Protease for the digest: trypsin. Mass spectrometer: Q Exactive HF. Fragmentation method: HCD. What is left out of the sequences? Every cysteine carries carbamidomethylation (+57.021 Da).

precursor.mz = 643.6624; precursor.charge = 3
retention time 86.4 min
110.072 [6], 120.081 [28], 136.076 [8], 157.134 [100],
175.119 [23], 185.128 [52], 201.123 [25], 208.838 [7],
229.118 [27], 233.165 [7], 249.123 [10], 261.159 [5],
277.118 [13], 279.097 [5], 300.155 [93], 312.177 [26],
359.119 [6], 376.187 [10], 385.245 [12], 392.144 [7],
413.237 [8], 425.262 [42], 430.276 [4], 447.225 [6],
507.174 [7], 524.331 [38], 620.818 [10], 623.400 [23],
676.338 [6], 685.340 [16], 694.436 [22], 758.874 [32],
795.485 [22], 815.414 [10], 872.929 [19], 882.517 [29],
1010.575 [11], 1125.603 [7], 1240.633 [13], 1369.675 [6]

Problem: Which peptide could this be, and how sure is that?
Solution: ALDLFEDDQSTAVVLHR, probability 99%

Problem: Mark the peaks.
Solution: imm. H = 110.07, imm. F = 120.08, a(2) = 157.13, y(1) = 175.12, b(2) = 185.13, internal-LD-CO = 201.12, internal-LD = 229.12, internal-LF-CO = 233.17, internal-FE-CO = 249.12, internal-LF = 261.16, internal-FE = 277.12, b(3) = 300.16, y(2) = 312.18, internal-DDQ = 359.12, internal-DLF = 376.19, a(4) = 385.25, internal-FED = 392.14, b(4) = 413.24, y(3) = 425.26, internal-FEDD = 507.17, y(4) = 524.33, y(11)++ = 620.82, y(5) = 623.40, y(12)-H2O++ = 676.34, y(12)++ = 685.34, y(6) = 694.44, y(13)++ = 758.87, y(7) = 795.49, y(14)++ = 815.41, y(15)++ = 872.93, y(8) = 882.52, y(9) = 1010.58, y(10) = 1125.60, y(11) = 1240.63, y(12) = 1369.68